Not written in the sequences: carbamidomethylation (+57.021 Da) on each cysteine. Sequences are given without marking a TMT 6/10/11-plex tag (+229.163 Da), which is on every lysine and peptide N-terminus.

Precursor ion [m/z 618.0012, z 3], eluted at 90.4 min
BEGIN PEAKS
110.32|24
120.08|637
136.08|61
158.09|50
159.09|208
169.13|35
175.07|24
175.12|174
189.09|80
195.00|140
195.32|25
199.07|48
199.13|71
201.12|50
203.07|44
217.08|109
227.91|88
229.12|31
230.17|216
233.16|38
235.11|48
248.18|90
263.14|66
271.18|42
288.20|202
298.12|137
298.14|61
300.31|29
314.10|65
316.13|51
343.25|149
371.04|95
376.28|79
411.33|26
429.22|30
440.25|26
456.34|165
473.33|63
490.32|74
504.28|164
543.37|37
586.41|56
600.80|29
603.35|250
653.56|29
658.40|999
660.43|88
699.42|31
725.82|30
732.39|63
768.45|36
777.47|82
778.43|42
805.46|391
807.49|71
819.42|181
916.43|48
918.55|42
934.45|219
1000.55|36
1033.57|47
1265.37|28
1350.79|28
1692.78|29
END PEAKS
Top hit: LLSDFLDSEVSELR (secure, 99%)
Precursor mass error: -0.6 ppm
Explained intensity: 68%
Bonds covered: 12 of 13
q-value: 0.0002
Organism: Homo sapiens
Measured neutral mass: 1850.982 Da
Peak identities:
- 658.40: b4
- 120.08: Imm-F
- 805.46: b5
- 603.35: y5
- 934.45: y8
- 230.17: cleaved tag
- 288.20: y2
- 819.42: y7
- 175.12: y1
- 456.34: b2
- 504.28: y4
- 343.25: b1
- 217.08: int. SE
- 777.47: a5
- 189.09: int. SE-CO
- 732.39: y6
- 201.12: int. LS
- 158.09: y1-NH3
- 199.07: int. SE-H2O
- 916.43: y8-H2O
- 1033.57: b7
- 203.07: int. SD
- 271.18: y2-NH3
- 918.55: b6
- 543.37: b3
- 229.12: int. LD
- 175.07: int. SD-CO

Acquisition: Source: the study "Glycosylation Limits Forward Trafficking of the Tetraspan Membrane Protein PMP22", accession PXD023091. The biological material was derived from Homo sapiens. Sample conditions: strain: HEK293; material: cell lysate; treatment: anti-myc co-immunoprecipitation (PMP22 bait); extract: anti-myc immunoprecipitate; method: TMT 6-plex, MudPIT LC-MS/MS. Protein cleavage by trypsin. Ions fragmented via HCD.